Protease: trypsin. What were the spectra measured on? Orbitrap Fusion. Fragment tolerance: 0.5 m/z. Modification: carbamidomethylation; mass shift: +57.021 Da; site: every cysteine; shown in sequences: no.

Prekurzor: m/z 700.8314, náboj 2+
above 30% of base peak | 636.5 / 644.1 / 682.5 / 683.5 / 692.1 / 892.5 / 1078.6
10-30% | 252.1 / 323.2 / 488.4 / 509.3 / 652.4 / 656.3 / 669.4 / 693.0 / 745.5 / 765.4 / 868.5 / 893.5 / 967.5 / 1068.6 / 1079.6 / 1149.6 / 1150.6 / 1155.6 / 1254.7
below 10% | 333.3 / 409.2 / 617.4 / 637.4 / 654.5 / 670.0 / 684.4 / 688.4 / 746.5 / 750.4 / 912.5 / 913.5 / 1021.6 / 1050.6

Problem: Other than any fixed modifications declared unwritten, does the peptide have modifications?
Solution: Negative.

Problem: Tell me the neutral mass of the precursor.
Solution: 1399.648 Da, found by subtracting 1.00728 from the m/z and multiplying the difference by 2.

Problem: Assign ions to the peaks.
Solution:
mz,ion
488.4,y4
617.4,y5
688.4,y6
745.5,y7
892.5,y8
1021.6,y9
1078.6,y10
1149.6,y11
644.1,y12(2+)
252.1,b3
323.2,b4
509.3,b6
656.3,b7
913.5,b10
692.1,prec-18(2+)
746.5,y7 13C
893.5,y8 13C
1150.6,y11 13C

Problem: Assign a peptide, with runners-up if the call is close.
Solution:
#1 GGHAGEFGAEALER 99%

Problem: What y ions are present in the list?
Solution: y4, y5, y6, y7, y8, y9, y10, y11 and y12.

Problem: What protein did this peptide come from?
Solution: Globin domain-containing protein (A0A3Q2I7K7), residues 19 to 32 (other genes whose proteins hold it: 1).

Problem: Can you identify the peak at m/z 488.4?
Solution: Identity of m/z 488.4: y4 - the last 4 residues (ALER), charge 1+.